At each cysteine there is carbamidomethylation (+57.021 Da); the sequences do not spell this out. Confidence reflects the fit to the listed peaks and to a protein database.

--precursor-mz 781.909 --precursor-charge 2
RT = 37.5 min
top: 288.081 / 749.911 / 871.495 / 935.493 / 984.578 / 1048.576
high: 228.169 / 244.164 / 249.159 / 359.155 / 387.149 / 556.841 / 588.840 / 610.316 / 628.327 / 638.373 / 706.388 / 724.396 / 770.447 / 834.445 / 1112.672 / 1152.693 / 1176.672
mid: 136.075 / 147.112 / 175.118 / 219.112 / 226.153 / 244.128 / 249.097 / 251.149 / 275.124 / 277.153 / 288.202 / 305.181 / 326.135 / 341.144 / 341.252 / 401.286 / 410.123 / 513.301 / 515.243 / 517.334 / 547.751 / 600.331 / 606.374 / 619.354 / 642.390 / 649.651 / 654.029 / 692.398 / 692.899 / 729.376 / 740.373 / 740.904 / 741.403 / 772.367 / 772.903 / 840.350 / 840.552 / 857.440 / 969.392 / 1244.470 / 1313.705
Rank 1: DGDVKLTQSM[Oxidation]AIIR 99%
Modified residues: oxidation on M10; Monoisotopic mass: 1561.8134 Da; Bonds covered: 11 of 13; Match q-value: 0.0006; Protein match: Glutathione S-transferase class-mu 26 kDa isozyme (P08515); Residues: 60-73; Species: Schistosoma japonicum; Measured neutral mass: 1561.803 Da; Stretches of unproven order: G2-D3, M10-A11
Peak annotations:
- y8, 935.493
- y9-CH4SO, 984.578
- b3, 288.081
- y9, 1048.576
- parent-CH4SO++, 749.911
- y8-CH4SO, 871.495
- y10++, 588.840
- b6, 628.327
- y10, 1176.672
- b4, 387.149
- y11++, 638.373
- y10-CH4SO, 1112.672
- y10-CH4SO++, 556.841
- y7, 834.445
- a4, 359.155
- y6, 706.388
- y7-CH4SO, 770.447
- b6-H2O, 610.316
- internal VK, 228.169
- y13++, 724.396
- y6-CH4SO, 642.390
- y11-CH4SO++, 606.374
- parent-H2O++, 772.903
- y1, 175.118
- y13-CH4SO++ isotope, 692.899
- b7, 729.376
- y13-CH4SO++, 692.398
- y2, 288.202
- a6, 600.331
- b8, 857.440
- y5, 619.354
- y3, 401.286
- internal VKL, 341.252
- b5, 515.243

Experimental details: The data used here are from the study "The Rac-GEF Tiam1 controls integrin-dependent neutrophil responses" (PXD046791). This sample is of Mus musculus origin. Recorded for this sample: material: neutrophils; treatment: fMLP; bait GST-Rac1-G15A; extract: GST-Rac1-G15A pull-down, high-pH reversed-phase fractions. Digestion enzyme: trypsin. Fragment spectra were generated by HCD and measured on Orbitrap Fusion Lumos.